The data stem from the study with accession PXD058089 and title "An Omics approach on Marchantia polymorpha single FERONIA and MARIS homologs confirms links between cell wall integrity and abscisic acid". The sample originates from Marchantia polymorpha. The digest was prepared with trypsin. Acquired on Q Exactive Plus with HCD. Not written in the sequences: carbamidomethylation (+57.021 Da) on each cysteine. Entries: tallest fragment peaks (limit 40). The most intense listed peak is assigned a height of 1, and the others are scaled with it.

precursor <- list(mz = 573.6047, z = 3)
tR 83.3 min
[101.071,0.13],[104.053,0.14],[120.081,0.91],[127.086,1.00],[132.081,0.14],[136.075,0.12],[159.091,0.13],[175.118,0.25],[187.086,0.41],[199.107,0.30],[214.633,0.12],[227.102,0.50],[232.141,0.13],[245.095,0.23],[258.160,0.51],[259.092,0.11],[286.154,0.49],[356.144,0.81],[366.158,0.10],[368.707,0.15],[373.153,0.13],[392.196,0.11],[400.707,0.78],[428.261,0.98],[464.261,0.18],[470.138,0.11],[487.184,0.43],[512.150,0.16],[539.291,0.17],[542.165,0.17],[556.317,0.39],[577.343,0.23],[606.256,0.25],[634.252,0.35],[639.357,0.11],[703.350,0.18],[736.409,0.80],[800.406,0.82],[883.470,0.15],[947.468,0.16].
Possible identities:
* VWPEEMFPM(ox)QPVGR	confident, 99%
Modifications: oxidation on M9 | Explained intensity: 78% | Observed mass: 1717.792 Da
Labelled peaks:
[101.071,0.13] (Imm-Q),[104.053,0.14] (Imm-M),[120.081,0.91] (Imm-F),[127.086,1.00] (none),[132.081,0.14] (none),[136.075,0.12] (none),[159.091,0.13] (Imm-W),[175.118,0.25] (y1),[187.086,0.41] (none),[199.107,0.30] (internal-PE-CO),[214.633,0.12] (y4++),[227.102,0.50] (internal-PE),[232.141,0.13] (y2),[245.095,0.23] (internal-PM(ox)),[258.160,0.51] (a2),[259.092,0.11] (internal-EE),[286.154,0.49] (b2),[356.144,0.81] (internal-PEE),[366.158,0.10] (none),[368.707,0.15] (y7-CH4SO++),[373.153,0.13] (internal-PM(ox)Q),[392.196,0.11] (y7-NH3++),[400.707,0.78] (y7++),[428.261,0.98] (y4),[464.261,0.18] (none),[470.138,0.11] (none),[487.184,0.43] (internal-PEEM),[512.150,0.16] (none),[539.291,0.17] (y5-NH3),[542.165,0.17] (none),[556.317,0.39] (y5),[577.343,0.23] (none),[606.256,0.25] (none),[634.252,0.35] (internal-PEEMF),[639.357,0.11] (y6-CH4SO),[703.350,0.18] (y6),[736.409,0.80] (y7-CH4SO),[800.406,0.82] (y7),[883.470,0.15] (y8-CH4SO),[947.468,0.16] (y8).